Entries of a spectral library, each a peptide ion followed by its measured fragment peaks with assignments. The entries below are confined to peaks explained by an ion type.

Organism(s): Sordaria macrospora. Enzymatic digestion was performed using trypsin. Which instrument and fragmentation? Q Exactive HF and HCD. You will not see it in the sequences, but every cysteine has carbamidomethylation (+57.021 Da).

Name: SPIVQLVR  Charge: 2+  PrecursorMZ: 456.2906
70.07;74 "immonium P"
72.08;22 "immonium V"
84.05;3 "immonium Q-NH3"
86.10;100 "immonium L/I"
157.10;59 "a2+"
175.12;27 "y1+"
183.15;47 "internal PI-CO"
185.09;40 "b2+"
185.17;11 "internal IV-CO"
200.14;2 "internal VQ-CO"
211.14;23 "internal PI"
213.16;2 "internal IV"
228.13;7 "internal VQ"
257.16;3 "y2-NH3+"
274.19;7 "y2+"
280.17;8 "b3-H2O+"
298.18;20 "b3+"
310.21;2 "internal PIV"
341.22;12 "internal IVQ"
370.25;3 "y3-NH3+"
387.27;17 "y3+"
412.77;6 "y7++"
454.30;2 "internal IVQL"
497.32;4 "y4-H2O+"
498.31;3 "y4-NH3+"
515.33;44 "y4+"
614.40;73 "y5+"
727.49;41 "y6+"
Certainty: very high

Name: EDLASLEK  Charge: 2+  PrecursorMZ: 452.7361
84.05;11 "immonium E-H2O"
84.08;11 "immonium K-NH3"
86.10;100 "immonium L/I"
102.06;12 "a1+"
129.10;20 "y1-H2O+"
130.09;13 "y1-NH3+"
147.11;32 "y1+"
157.13;2 "internal LA-CO"
159.08;3 "internal AS"
173.13;8 "internal SL-CO"
185.13;3 "internal LA"
201.12;12 "internal SL"
217.08;4 "a2+"
227.07;12 "b2-H2O+"
229.12;2 "internal DL"
243.13;2 "internal LE"
245.08;15 "b2+"
254.15;11 "internal LAS-H2O"
258.15;23 "y2-H2O+"
272.16;4 "internal LAS"
276.15;25 "y2+"
330.17;3 "a3+"
340.15;16 "b3-H2O+"
389.24;12 "y3+"
401.20;2 "internal ASLE"
411.19;2 "b4-H2O+"
458.26;3 "y4-H2O+"
476.27;34 "y4+"
529.30;3 "y5-H2O+"
547.31;32 "y5+"
660.39;8 "y6+"
Certainty: very high

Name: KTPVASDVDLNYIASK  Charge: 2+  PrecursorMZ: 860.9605
129.10;99 "y1-H2O+"
130.09;7 "y1-NH3+"
136.08;24 "immonium Y"
147.11;10 "y1+"
169.13;100 "internal PV-CO"
171.11;6 "internal VA"
197.13;56 "internal PV"
199.11;8 "internal TP"
212.14;9 "b2-H2O+"
230.15;11 "b2+"
234.14;43 "y2+"
268.16;33 "internal PVA"
305.18;30 "y3+"
418.27;22 "y4+"
695.37;11 "y6+"
808.45;10 "y7+"
923.48;13 "y8+"
1140.59;10 "b11+"
1224.60;49 "y11+"
1295.65;67 "y12+"
1303.64;9 "b12+"
1394.70;11 "y13+"
1491.77;42 "y14+"
Certainty: very high

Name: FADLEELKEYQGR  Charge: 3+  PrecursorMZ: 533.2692
120.08;100 "immonium F"
136.08;3 "immonium Y"
175.12;3 "y1+"
191.12;20 "a2+"
201.12;13 "internal DL-CO"
219.11;7 "b2+"
229.12;7 "internal DL"
232.14;2 "y2+"
259.09;4 "internal EE"
334.14;2 "b3+"
358.16;3 "internal DLE"
360.20;2 "y3+"
487.20;3 "internal DLEE"
523.26;10 "y4+"
652.30;17 "y5+"
780.40;11 "y6+"
893.48;10 "y7+"
1022.52;4 "y8+"
1151.57;3 "y9+"
Certainty: very high